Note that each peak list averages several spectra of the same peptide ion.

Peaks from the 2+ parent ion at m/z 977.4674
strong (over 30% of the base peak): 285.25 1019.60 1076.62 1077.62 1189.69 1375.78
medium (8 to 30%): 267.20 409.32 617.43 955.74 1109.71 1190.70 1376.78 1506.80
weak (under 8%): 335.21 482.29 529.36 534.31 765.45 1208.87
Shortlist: {"NGIYMADIGPSFAAHAYR": 0.90}
Mods: none
Formula: C88H128N24O25S
Monoisotopic mass: 1952.9203 Da
Share of listed intensity explained: 93%
Bonds covered: 8 of 17
Fragment assignments:
267.20	b3-H2O
285.25	b3
409.32	y3
529.36	y4-NH3
617.43	y5
765.45	b7
1019.60	y9
1076.62	y10
1077.62	y10 M+1
1189.69	y11
1190.70	y11 M+1
1375.78	y13
1376.78	y13 M+1
1506.80	y14

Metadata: Material from Zea mays was analysed. Fragment ions were generated by HCD. Expect fragment mass errors of up to 0.5 m/z.